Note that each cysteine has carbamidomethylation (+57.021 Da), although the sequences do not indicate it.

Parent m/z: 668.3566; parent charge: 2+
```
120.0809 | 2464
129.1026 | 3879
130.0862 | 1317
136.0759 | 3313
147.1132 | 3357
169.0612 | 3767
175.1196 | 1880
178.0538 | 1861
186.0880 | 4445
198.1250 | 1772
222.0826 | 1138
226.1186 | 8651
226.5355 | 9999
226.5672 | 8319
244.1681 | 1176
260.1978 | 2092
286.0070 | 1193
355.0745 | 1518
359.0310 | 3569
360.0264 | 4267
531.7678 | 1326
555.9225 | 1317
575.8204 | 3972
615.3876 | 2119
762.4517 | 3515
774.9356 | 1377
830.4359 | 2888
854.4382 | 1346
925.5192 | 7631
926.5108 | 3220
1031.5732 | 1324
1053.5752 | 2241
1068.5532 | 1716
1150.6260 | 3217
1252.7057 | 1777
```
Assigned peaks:
m/z 147.1132: y1
m/z 260.1978: y2
m/z 615.3876: y6
m/z 762.4517: y7
m/z 925.5192: y8
m/z 1053.5752: y9
m/z 1150.6260: y10
m/z 575.8204: y10²⁺
m/z 186.0880: b2
m/z 129.1026: y1-H2O
m/z 130.0862: y1-NH3
m/z 169.0612: b2-NH3
m/z 120.0809: imm. F
m/z 136.0759: imm. Y
Leading candidate: GQPQYFANVALK, 0.99
Error: +0.3 ppm | Protein match: Piwi domain-containing protein (FOMPIDRAFT_1026619, S8DHV9) | Residues the ladder does not order: G1-Q2, A7-A10

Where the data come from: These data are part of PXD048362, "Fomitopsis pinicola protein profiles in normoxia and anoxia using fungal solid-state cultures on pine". The sample was prepared from Fomitopsis pinicola. Proteolytic enzyme: trypsin. Acquisition instrument: Orbitrap Exploris 480.